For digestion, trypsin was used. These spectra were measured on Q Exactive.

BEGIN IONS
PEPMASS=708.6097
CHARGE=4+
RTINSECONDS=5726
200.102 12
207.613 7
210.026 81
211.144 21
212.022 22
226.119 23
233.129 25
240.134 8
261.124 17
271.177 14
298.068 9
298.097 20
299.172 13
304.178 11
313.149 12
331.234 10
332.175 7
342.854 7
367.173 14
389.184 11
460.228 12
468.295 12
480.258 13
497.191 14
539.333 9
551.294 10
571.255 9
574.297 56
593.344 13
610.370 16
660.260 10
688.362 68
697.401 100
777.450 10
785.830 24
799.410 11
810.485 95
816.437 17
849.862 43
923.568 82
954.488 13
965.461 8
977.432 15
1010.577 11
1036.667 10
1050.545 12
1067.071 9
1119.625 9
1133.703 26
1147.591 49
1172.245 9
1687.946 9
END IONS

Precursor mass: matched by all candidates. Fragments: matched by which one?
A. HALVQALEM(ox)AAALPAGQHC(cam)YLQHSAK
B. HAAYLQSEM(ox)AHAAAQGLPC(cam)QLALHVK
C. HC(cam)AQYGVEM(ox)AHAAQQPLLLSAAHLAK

Which one? C, HC(cam)AQYGVEM(ox)AHAAQQPLLLSAAHLAK.

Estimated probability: 0.99
Annotated peaks: 331.234 [y3+] | 468.295 [y4+] | 539.333 [y5+] | 610.370 [y6+] | 697.401 [y7+] | 810.485 [y8+] | 923.568 [y9+] | 1036.667 [y10+] | 1133.703 [y11+] | 298.097 [b2+] | 497.191 [b4+] | 660.260 [b5+] | 785.830 [b14++] | 849.862 [b15++] | 593.344 [y6-NH3+] | 200.102 [int(AQ)] | 211.144 [int(PL)] | 226.119 [int(QP)] | 367.173 [int(SAAH)]